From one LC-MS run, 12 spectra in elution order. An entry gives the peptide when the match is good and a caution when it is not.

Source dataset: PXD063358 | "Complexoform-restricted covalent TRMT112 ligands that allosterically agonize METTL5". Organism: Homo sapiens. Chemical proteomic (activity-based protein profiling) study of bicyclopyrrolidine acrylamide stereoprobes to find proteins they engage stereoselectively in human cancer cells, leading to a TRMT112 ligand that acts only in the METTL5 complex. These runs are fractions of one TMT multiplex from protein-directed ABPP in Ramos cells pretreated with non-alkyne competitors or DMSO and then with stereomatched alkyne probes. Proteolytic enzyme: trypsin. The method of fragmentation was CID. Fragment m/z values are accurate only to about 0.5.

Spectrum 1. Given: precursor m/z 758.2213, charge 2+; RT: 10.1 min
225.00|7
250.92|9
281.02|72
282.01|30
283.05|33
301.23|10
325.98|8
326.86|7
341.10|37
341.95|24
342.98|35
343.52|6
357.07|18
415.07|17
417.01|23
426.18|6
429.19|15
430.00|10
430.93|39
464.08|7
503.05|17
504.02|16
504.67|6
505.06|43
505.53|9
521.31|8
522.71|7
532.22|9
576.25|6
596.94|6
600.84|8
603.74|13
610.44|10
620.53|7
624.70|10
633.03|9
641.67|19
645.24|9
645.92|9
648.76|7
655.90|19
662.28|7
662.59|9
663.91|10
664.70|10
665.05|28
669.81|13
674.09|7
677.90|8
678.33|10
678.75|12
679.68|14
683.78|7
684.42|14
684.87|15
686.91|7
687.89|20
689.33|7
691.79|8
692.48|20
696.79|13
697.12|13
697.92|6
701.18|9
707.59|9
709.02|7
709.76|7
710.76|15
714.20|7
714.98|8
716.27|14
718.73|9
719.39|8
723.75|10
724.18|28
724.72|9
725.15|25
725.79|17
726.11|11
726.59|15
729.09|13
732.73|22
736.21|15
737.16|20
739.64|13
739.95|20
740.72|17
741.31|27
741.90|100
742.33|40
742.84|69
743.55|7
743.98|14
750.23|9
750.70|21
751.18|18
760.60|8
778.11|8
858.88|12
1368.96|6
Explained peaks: nothing assigned
Best match: none found
Neutral mass: 1514.428 Da

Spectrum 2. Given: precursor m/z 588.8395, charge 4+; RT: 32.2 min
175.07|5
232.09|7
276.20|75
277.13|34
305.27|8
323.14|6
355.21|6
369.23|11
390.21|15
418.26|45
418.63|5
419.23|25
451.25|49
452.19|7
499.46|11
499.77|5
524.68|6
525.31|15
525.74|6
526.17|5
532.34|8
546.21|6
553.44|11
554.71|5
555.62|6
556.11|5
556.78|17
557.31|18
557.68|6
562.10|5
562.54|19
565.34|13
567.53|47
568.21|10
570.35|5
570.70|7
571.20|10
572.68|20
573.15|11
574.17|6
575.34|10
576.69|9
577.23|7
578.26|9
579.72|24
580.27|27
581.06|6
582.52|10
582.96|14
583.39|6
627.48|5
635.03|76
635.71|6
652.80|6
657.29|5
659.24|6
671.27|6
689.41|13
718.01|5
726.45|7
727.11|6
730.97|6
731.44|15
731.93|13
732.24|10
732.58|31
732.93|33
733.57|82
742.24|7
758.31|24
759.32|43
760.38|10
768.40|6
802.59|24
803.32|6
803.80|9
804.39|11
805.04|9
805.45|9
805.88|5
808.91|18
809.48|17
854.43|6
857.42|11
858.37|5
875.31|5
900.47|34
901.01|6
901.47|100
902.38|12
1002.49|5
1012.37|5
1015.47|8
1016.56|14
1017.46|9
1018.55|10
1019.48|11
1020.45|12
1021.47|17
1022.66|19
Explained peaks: nothing assigned
Best match: not identified
Neutral mass: 2351.329 Da

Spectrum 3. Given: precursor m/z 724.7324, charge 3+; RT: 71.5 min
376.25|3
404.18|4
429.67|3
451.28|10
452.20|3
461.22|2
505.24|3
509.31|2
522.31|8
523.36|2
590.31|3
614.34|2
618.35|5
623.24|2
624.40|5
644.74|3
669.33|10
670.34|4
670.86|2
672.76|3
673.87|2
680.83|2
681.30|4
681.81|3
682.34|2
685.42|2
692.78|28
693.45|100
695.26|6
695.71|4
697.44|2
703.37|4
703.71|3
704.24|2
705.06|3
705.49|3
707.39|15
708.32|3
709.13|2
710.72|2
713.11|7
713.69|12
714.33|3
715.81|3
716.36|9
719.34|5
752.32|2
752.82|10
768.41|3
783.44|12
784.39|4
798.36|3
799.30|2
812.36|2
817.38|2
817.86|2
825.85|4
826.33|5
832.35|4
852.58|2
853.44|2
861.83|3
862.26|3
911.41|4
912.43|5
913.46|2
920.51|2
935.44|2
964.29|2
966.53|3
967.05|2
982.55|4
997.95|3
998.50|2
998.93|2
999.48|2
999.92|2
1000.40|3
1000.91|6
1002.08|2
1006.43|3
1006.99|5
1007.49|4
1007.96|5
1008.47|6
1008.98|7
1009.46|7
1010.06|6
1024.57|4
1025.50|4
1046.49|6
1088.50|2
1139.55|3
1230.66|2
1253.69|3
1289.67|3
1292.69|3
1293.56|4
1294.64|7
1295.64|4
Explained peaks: [(451.28, "y1"), (522.31, "y2"), (669.33, "y3"), (783.44, "y4"), (685.42, "b3"), (798.36, "b4"), (911.41, "b5"), (1024.57, "b6"), (752.82, "b10^2"), (452.20, "y1 iso1"), (523.36, "y2 iso1"), (670.34, "y3 iso1"), (784.39, "y4 iso1"), (799.30, "b4 iso1")]
Best match: [TMTpro]-GYC[Carbamidomethyl]LIINNHNFAK[TMTpro] 0.90
Elemental formula: C86[13C]14H156N22[15N]4O25S; Error: -2.4 ppm; Intensity explained: 16%; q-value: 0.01; Source protein: Caspase-8 (CASP8, Q14790); Location: 234-246; Taxon: Homo sapiens; Neutral mass: 2171.175 Da

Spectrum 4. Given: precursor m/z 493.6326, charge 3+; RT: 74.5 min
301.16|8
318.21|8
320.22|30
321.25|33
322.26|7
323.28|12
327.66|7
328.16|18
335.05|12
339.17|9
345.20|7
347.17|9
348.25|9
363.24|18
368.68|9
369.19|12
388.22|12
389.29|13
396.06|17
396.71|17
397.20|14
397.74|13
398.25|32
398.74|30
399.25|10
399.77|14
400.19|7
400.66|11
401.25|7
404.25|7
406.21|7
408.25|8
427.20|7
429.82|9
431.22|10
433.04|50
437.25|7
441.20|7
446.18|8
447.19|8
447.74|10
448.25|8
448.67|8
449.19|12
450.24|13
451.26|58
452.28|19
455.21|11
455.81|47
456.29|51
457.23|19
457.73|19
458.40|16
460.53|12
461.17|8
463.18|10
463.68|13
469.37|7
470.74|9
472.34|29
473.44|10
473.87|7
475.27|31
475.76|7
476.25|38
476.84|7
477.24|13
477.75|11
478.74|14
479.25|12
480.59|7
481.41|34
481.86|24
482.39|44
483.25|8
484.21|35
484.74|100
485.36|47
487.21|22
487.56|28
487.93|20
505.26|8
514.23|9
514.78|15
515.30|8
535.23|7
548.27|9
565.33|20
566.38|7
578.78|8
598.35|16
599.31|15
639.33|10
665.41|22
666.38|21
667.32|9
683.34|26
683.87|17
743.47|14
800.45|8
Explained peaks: [(451.26, "y1"), (665.41, "y3"), (433.04, "y5^2"), (743.47, "b3"), (514.78, "b6^2 or y6^2")]
Best match: [TMTpro]-FYQATIK[TMTpro] 0.65 / none of these 0.35
Neutral mass: 1477.876 Da

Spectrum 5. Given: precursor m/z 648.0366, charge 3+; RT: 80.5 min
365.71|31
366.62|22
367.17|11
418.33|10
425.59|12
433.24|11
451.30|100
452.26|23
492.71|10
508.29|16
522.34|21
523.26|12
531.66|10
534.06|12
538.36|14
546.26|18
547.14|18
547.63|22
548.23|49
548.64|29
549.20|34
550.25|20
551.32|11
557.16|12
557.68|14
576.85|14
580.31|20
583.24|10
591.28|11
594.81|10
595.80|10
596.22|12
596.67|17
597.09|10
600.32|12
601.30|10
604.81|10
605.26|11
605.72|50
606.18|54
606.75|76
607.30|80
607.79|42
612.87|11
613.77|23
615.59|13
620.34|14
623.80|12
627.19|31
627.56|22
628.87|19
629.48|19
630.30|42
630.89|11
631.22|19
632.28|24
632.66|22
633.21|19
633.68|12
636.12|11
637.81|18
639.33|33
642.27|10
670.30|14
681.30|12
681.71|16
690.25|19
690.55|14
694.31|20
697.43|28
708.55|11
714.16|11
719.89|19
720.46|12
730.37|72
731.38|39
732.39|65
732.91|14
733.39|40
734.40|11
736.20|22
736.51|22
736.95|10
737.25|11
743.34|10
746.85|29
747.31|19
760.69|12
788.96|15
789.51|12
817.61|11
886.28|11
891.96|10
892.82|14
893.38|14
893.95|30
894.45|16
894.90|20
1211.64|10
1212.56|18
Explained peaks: [(451.30, "y1"), (548.23, "y2"), (732.39, "y4"), (1211.64, "y8"), (606.75, "y8^2"), (719.89, "y10^2"), (433.24, "b1"), (605.72, "b8^2"), (452.26, "y1 iso1")]
Best match: [TMTpro]-QAARNSDYAIPK[TMTpro] 0.35 / [TMTpro]-PNPDILDHERK[TMTpro] 0.05 / none of these 0.60
The fragments do not clearly separate these candidates.
Neutral mass: 1941.088 Da

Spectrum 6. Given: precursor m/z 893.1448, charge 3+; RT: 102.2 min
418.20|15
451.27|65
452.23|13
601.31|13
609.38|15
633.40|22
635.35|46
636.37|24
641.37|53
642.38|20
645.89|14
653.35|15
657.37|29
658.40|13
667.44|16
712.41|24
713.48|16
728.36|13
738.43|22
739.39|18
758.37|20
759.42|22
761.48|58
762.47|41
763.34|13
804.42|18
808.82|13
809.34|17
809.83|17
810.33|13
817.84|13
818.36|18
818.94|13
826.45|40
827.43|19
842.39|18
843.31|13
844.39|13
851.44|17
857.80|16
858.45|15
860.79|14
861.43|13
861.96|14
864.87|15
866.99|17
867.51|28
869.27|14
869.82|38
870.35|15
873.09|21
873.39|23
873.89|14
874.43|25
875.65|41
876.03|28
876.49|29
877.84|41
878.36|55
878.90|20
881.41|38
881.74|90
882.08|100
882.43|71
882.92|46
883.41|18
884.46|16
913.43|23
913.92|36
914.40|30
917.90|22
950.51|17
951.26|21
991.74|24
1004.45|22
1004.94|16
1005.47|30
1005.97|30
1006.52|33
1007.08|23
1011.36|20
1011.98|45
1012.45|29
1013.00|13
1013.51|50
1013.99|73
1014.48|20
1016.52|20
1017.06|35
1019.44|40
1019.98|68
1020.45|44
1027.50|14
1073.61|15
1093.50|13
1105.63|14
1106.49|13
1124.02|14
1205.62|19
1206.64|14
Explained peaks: nothing assigned
Best match: not identified
Neutral mass: 2676.413 Da

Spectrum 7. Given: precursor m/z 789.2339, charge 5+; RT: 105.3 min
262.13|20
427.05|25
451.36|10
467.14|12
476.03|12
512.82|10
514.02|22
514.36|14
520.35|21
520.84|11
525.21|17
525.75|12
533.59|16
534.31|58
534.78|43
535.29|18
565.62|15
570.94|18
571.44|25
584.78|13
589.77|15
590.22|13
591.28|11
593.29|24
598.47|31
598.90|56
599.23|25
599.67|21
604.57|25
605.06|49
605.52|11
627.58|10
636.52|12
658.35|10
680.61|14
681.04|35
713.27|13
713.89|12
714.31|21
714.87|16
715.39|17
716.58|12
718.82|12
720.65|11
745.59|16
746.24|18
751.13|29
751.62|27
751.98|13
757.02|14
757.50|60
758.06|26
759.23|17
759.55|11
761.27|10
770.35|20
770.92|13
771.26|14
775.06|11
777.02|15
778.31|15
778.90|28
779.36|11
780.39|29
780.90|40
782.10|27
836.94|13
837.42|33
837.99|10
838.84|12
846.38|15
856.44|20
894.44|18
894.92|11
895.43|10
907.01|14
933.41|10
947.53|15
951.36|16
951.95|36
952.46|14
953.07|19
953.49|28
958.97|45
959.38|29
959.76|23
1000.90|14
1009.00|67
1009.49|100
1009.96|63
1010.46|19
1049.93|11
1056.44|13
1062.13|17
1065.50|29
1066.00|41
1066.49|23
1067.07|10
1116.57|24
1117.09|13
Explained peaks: nothing assigned
Best match: unidentified
Neutral mass: 3941.133 Da

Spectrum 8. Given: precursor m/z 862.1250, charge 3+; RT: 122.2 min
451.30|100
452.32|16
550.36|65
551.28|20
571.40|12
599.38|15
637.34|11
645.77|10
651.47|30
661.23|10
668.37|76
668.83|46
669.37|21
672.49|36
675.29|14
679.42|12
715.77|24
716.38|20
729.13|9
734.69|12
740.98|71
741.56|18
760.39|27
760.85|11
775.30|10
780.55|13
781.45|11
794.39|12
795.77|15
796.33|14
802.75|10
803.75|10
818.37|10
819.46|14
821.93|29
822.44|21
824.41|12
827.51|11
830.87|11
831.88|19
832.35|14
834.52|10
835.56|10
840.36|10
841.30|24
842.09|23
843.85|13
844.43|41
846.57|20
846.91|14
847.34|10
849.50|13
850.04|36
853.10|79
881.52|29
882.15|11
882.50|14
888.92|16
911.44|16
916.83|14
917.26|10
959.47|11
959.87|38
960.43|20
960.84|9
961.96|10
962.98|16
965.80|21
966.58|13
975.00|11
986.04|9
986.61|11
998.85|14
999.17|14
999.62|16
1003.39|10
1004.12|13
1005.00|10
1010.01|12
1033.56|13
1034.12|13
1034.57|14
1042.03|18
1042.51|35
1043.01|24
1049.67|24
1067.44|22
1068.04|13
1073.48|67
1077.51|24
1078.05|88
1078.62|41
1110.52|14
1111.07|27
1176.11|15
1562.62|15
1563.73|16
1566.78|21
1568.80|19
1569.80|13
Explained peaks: nothing assigned
Best match: no peptide assigned
Neutral mass: 2583.353 Da

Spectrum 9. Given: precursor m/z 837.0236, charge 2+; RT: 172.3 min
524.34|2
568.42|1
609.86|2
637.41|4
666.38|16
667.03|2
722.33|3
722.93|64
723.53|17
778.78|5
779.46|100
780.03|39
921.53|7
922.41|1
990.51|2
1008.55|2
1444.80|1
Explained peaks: [(568.42, "y5"), (921.53, "b6"), (1008.55, "b7"), (1444.80, "b11"), (990.51, "b7-H2O"), (922.41, "b6 iso1")]
Best match: [TMTpro]-TISTTISPLLLIP 0.90
Elemental formula: C72[13C]7H138N14[15N]2O22; Error: -1.2 ppm; Intensity explained: 6%; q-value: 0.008; Source protein: Arachidonate 5-lipoxygenase-activating protein (ALOX5AP, P20292); Location: 149-161; Taxon: Homo sapiens; Neutral mass: 1672.033 Da

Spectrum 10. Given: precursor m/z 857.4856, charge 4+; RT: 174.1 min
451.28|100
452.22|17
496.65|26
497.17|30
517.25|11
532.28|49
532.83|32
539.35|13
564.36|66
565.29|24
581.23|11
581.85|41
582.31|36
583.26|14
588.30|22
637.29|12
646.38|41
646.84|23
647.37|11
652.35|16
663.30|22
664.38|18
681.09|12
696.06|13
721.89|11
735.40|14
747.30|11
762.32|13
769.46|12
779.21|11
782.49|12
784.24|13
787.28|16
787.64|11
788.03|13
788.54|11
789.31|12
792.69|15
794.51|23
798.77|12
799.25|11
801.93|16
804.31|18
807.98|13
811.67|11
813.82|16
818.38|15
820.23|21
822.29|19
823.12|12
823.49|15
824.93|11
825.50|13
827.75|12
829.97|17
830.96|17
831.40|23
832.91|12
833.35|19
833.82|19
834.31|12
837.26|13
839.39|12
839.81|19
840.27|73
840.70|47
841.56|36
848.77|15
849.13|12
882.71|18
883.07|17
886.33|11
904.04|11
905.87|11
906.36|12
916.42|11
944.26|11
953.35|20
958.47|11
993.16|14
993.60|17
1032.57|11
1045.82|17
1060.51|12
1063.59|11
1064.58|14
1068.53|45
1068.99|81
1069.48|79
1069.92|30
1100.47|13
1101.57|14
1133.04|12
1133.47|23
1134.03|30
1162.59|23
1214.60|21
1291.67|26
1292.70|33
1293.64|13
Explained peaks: [(451.28, "y1"), (564.36, "y2"), (794.51, "y4"), (1068.99, "y17^2"), (1133.04, "y18^2"), (517.25, "b2"), (588.30, "b3"), (735.40, "b4"), (1063.59, "b8"), (532.28, "b8^2"), (1162.59, "b9"), (581.85, "b9^2"), (1291.67, "b10"), (646.38, "y3-NH3 or b10^2"), (452.22, "y1 iso1"), (565.29, "y2 iso1")]
Best match: [TMTpro]-IVAFADAAVEPIDFPIAPVYAASMVLK[TMTpro] 0.98
Elemental formula: C150[13C]14H258N30[15N]4O42S; Error: -1.1 ppm; Intensity explained: 27%; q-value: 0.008; Source protein: Acetyl-CoA acetyltransferase, mitochondrial (ACAT1, P24752); Location: 312-338; Taxon: Homo sapiens; Neutral mass: 3425.913 Da

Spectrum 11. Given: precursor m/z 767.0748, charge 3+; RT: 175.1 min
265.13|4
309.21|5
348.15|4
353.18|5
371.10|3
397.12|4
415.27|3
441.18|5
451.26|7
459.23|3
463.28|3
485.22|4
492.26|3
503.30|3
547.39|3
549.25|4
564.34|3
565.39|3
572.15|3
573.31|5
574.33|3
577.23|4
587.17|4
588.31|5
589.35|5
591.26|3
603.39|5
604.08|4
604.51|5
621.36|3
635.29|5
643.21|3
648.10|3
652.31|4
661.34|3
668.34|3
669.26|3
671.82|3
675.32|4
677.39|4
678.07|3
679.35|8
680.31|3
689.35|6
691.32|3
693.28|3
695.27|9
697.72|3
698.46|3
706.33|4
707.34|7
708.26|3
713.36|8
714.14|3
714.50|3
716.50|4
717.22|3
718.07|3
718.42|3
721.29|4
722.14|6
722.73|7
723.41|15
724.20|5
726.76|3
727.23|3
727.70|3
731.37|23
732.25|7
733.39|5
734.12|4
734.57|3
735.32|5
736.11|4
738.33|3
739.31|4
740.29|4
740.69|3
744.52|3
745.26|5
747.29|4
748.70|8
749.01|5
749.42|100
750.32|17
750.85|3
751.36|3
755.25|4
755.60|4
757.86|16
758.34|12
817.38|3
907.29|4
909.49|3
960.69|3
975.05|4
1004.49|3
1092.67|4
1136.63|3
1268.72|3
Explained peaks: nothing assigned
Best match: not identified
Neutral mass: 2298.203 Da

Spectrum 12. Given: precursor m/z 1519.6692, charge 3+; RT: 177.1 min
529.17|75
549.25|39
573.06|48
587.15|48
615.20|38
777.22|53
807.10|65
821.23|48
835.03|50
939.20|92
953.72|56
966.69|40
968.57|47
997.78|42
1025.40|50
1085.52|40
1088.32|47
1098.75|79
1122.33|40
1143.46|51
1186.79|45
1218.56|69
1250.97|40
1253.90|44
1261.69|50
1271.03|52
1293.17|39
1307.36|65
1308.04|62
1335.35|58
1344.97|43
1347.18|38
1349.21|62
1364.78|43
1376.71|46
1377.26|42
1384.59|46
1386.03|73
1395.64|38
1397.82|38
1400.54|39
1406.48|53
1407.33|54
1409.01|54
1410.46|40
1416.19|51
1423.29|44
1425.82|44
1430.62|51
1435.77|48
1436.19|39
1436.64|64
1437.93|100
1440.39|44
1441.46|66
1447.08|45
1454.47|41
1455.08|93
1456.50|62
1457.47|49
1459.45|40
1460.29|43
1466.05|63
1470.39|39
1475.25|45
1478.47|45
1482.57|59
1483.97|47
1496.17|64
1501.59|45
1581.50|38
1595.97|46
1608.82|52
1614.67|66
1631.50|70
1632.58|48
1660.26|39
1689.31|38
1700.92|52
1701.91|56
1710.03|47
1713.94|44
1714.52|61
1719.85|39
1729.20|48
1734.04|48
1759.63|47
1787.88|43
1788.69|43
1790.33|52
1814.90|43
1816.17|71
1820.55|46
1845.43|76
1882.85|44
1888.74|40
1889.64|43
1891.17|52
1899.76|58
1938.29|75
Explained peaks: nothing assigned
Best match: unknown
Neutral mass: 4555.986 Da